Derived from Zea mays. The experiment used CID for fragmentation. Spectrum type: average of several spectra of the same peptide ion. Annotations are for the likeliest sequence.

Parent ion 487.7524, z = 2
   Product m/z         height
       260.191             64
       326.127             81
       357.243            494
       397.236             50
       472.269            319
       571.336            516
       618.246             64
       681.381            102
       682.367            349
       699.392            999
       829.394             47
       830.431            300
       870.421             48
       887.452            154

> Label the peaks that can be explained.
260.191 y2, 357.243 y3, 472.269 y4, 571.336 y5, 699.392 y6, 830.431 y7, 887.452 y8, 618.246 b6, 681.381 y6-H2O, 682.367 y6-NH3, 870.421 y8-NH3

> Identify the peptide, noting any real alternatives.
SGMQVDPLK
P(correct): 0.99

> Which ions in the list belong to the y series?
y2, y3, y4, y5, y6, y7 and y8.